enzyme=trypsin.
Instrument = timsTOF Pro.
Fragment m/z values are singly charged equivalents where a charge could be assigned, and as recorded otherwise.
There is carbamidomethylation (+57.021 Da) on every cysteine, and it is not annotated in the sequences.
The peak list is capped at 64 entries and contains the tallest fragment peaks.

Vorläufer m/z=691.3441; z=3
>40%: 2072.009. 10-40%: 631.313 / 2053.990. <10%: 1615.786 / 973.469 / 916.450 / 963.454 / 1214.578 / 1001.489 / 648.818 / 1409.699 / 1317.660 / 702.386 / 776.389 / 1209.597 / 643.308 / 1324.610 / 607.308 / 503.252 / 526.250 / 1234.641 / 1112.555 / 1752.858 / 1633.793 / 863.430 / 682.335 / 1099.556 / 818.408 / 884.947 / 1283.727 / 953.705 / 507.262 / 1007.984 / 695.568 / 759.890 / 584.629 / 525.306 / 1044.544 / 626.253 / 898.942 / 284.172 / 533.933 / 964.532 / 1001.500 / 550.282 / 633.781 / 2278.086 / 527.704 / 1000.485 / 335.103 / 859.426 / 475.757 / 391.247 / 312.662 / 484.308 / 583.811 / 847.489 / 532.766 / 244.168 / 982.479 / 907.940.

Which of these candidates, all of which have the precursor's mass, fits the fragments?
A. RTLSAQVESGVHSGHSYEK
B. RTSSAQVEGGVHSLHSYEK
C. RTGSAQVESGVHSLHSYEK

Option B: RTSSAQVEGGVHSLHSYEK.

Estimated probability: 0.99
Explained peaks: b5 503.252, y4 526.250, y9^2 550.282, y11^2 607.308, b6 631.313, b13^2 648.818, y6 776.389, b8 859.426, y7 863.430, b17^2 898.942, y17^2 907.940, b9 916.450, b18^2 963.454, b10 973.469, y8-H2O 982.479, y8 1000.485, y9 1099.556, b12 1209.597, y12-H2O 1324.610, b14 1409.699, b16-H2O 1615.786, b16 1633.793, precursor 2072.009